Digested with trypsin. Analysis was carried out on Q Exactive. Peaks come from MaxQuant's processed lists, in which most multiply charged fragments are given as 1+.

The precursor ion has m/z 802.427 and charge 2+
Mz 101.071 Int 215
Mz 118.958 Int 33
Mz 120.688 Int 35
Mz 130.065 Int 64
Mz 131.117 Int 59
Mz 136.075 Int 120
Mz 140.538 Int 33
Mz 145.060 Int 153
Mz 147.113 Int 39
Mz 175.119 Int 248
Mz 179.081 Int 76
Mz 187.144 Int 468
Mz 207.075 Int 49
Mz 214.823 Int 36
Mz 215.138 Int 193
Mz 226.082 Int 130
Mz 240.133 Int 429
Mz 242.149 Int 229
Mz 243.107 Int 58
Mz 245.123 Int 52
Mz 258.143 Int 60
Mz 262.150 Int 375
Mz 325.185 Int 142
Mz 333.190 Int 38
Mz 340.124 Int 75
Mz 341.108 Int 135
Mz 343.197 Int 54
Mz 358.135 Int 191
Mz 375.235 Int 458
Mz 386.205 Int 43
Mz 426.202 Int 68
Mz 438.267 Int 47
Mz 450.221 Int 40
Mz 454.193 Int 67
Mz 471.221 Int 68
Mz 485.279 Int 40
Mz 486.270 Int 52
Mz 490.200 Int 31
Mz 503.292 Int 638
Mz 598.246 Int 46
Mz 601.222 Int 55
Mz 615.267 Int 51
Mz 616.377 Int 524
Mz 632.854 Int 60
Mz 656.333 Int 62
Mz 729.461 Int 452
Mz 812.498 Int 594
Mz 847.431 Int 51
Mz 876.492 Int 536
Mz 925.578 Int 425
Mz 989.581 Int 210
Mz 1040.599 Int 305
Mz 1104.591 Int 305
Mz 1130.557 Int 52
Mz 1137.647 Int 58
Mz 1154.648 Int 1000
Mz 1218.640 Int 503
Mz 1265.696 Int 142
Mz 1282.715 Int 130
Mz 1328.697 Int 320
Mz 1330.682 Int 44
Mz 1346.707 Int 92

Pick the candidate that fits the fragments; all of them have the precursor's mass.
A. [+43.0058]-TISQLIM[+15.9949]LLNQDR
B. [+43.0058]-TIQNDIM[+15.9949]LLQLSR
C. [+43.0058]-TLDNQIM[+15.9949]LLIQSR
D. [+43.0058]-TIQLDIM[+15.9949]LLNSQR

Best fit: B

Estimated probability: 0.90
Annotation: immonium Q (101.071), b1 (145.060), y1 (175.119), b2-H2O (240.133), int. IQ (242.149), int. QN (243.107), y2-NH3 (245.123), b2 (258.143), y2 (262.150), int. QND (358.135), y3 (375.235), b3 (386.205), int. IQND (471.221), y4-H2O (485.279), y4-NH3 (486.270), y4 (503.292), b5-NH3 (598.246), b5 (615.267), y5 (616.377), y6 (729.461), y7-CH4SO (812.498), y7 (876.492), y8-CH4SO (925.578), y8 (989.581), y9 (1104.591), y10-CH4SO (1154.648), y10 (1218.640), y11-CH4SO (1282.715), y11-H2O (1328.697), y11 (1346.707)